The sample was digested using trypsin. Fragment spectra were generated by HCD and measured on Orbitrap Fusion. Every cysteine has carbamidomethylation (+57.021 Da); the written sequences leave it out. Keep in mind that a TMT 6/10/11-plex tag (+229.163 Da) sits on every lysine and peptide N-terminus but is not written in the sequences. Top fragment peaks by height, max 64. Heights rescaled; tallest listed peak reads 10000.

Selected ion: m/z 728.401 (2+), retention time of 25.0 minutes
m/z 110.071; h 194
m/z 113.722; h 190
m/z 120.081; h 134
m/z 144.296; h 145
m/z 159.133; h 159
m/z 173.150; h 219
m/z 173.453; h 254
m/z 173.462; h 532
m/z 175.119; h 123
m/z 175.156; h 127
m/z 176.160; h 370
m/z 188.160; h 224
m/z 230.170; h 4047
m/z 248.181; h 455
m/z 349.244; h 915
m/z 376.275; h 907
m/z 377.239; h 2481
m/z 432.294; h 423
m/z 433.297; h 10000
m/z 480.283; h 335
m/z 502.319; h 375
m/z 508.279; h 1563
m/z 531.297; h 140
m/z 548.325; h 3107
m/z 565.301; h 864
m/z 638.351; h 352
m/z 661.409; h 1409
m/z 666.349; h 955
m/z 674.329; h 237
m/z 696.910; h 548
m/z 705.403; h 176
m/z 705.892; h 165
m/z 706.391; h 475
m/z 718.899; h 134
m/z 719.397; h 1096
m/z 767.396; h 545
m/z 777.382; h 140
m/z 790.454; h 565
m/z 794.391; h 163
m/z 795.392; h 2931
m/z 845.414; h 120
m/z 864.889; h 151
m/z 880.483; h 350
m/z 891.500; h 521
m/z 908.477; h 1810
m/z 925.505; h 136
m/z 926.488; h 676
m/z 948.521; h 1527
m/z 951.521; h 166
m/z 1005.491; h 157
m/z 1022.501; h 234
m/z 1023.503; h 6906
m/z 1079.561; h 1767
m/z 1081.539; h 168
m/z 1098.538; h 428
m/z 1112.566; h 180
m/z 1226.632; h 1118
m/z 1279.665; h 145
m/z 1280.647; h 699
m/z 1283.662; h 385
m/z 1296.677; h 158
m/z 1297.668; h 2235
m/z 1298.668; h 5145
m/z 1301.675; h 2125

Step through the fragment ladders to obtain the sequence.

The precursor sits at m/z 728.401 with charge 2+, so the neutral mass is 1454.787 Da.

The y ladder begins at 19.018 (water plus a proton) and is read from the C-terminus:
y1 376.275: +357.257 = K(+229.16)
y2 433.297: +57.022 = G
y3 548.325: +115.028 = possibly D
y4 661.409: +113.084 = L/I
y5 790.454: +129.045 = E
y6 891.500: +101.046 = T
y7 948.521: +57.021 = G
y8 1079.561: +131.040 = M
Last y ion to whole peptide (MH+): 376.23 = F with the terminal +229.16

b series, read from the N-terminus, beginning at a proton (1.007):
b1 377.239: +376.232 = F with the terminal +229.16
b2 508.279: +131.040 = M
b3 565.301: +57.022 = G
b4 666.349: +101.048 = T
b5 795.392: +129.043 = E
b6 908.477: +113.085 = L/I
b7 1023.503: +115.026 = possibly D
The gap from the last b ion to the whole peptide (MH+, less water) is 414.28, which corresponds to a gap that fits G + K(+229.16) (order open)

So far the sequence reads FMGTEL<115.026>GK, with masses in place of the unread parts. I and L are not distinguished.

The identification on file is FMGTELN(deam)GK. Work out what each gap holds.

115.026 Da is N(deam), whose residues add up to 115.027.
The peptide's calculated mass is 1454.784 Da.

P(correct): 0.99
Fragment assignments:
mz,ion
376.275,y1
433.297,y2
548.325,y3
661.409,y4
790.454,y5
891.500,y6
948.521,y7
1079.561,y8
377.239,b1
508.279,b2
565.301,b3
666.349,b4
795.392,b5
908.477,b6
1023.503,b7
531.297,y3-17
777.382,b5-18
1005.491,b7-18
349.244,a1
480.283,a2
638.351,a4
767.396,a5
880.483,a6
719.397,p-18(2+)
120.081,imm. F
230.170,tag ion